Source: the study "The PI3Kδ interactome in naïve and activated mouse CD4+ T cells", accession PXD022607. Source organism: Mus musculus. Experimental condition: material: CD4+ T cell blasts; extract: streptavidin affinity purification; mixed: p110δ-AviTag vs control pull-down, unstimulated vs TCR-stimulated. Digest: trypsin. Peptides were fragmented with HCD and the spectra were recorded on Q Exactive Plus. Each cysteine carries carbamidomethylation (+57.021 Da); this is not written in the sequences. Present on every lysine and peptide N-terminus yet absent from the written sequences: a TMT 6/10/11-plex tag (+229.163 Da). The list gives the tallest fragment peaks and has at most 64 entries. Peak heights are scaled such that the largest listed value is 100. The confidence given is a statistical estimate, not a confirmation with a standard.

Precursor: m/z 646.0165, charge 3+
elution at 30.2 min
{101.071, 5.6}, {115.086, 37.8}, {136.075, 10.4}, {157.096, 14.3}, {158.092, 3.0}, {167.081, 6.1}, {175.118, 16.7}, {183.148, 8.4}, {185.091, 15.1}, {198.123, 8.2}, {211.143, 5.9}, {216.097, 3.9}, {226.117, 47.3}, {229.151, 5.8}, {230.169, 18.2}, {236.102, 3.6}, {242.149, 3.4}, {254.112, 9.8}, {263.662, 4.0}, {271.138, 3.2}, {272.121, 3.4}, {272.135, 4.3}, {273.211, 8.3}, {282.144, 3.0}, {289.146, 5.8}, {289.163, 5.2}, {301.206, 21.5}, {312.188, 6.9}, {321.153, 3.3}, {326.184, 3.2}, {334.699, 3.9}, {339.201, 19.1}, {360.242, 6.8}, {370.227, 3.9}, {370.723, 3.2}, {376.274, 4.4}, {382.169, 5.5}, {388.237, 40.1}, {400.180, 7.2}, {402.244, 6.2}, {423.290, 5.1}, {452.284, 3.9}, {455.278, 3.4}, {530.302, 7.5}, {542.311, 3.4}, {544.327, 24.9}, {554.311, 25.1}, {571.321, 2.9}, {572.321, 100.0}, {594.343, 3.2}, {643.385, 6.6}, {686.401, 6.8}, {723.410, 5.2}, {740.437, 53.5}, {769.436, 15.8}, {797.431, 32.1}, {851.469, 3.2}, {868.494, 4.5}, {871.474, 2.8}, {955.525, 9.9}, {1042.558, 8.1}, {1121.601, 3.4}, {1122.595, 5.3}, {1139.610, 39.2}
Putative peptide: ASPSPQPSSQPLQINR [confident]
Mods: only the fixed ones
Theoretical neutral mass: 1935.0377 Da
Explained intensity: 83%
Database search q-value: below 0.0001
Precursor neutral mass: 1935.028 Da
Assignments:
b4	572.321
y6	740.437
PQ internal	226.117
b2	388.237
y10	1139.610
b6	797.431
b4-18	554.311
a4	544.327
b1	301.206
QPL internal	339.201
whole tag	230.169
y1	175.118
a6	769.436
SP internal	185.091
SP-28 internal	157.096
y8	955.525
SPS-18 internal	254.112
PL-28 internal	183.148
a1	273.211
PQ-28 internal	198.123
y9	1042.558
y4	530.302
QPSS internal	400.180
a2	360.242
y5	643.385
y3	402.244
SP-18 internal	167.081
PL internal	211.143
imm(Q)	101.071
y6-17	723.410
y2	289.163
y7	868.494
y2-17	272.135
b2-18	370.227
SQ internal	216.097
PLQI internal	452.284
y10-18	1121.601
LQ internal	242.149
SPS internal	272.121
y7-17	851.469
y6^2+	370.723
y1-17	158.092
PSP internal	282.144